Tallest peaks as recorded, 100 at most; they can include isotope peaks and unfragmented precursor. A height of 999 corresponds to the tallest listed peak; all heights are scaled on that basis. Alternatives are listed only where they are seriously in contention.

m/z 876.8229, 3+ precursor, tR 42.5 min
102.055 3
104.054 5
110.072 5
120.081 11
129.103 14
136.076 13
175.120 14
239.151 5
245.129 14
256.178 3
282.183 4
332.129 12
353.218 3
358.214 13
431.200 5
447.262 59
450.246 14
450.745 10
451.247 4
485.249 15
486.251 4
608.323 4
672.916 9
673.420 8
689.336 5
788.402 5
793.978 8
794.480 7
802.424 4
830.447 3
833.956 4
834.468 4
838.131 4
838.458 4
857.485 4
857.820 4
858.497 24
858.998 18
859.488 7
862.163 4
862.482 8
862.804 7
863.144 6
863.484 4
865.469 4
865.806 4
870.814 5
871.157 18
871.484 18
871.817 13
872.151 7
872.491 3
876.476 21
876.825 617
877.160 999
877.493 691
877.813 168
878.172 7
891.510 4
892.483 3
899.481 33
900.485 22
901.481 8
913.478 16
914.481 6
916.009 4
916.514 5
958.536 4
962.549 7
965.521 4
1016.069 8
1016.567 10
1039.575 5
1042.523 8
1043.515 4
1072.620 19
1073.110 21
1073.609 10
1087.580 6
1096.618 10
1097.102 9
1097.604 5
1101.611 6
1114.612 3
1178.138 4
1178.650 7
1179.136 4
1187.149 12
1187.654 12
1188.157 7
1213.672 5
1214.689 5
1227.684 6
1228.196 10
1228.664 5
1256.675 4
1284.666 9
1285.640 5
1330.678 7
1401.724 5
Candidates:
  VRNDLTVDELEIIRAGGLLNYVR 99%
Mods: none
Calculated mass: 2627.4395 Da
Mass error: +2.8 ppm
Matched intensity: 82%
Cleavages seen: 13 of 22
Protein match: Aconitate hydratase A (DVU_1064, Q72D65)
Position in protein: 614-636
Species: Nitratidesulfovibrio vulgaris
Residues whose order the peaks leave open: V1-R2, N3-D4, T6-V7, L10-E11, I12-R14, G16-L19
Peak annotations: 175.12: y1, 891.51: y8, 962.55: y9, 672.92: y12²⁺, 793.98: y14²⁺, 858.50: y15²⁺, 916.01: y16²⁺, 1016.07: y18²⁺, 1072.62: y19²⁺, 1187.15: y21²⁺, 256.18: b2, 485.25: b4, 913.48: b8, 1042.52: b9, 1284.67: b11, 833.96: b14²⁺, 1039.58: b19²⁺, 1096.62: b20²⁺, 1178.14: b21²⁺, 1227.68: b22²⁺, 1101.61: y10-NH3, 1214.69: y11-NH3, 1178.65: y21-NH3²⁺, 1256.68: y22-NH3²⁺, 239.15: b2-NH3, 120.08: b2-NH3²⁺, 870.81: parent-H2O³⁺, 871.16: parent-NH3³⁺, 876.83: parent³⁺, 102.06: immonium E, 136.08: immonium Y, 486.25: b4 13C, 673.42: y12²⁺ 13C, 794.48: y14²⁺ 13C, 859.00: y15²⁺ 13C, 871.48: parent-NH3³⁺ 13C, 871.82: parent-NH3³⁺ 13C2, 872.15: parent-NH3³⁺ 13C3, 877.16: parent³⁺ 13C, 877.49: parent³⁺ 13C2, 914.48: b8 13C, 916.51: y16²⁺ 13C, 1016.57: y18²⁺ 13C, 1187.65: y21²⁺ 13C, 1188.16: y21²⁺ 13C2, 1228.20: b22²⁺ 13C
Probable second peptide in the scan: GLPYLTAGGAVLSNAETLPPVGVSMGR [z=3] - 802.42: y8, 830.45: b9, 899.48: y9, 901.48: b10

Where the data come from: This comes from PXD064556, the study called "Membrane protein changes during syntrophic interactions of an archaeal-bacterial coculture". Species listed for the study: Nitratidesulfovibrio vulgaris str. Hildenborough and Methanococcus maripaludis S2. Experimental condition: material: whole cells; medium: CCMA medium, anaerobic, 37 °C; time: stationary phase. Proteolysis was carried out with trypsin. Spectra from Orbitrap Exploris 480, fragmentation method HCD.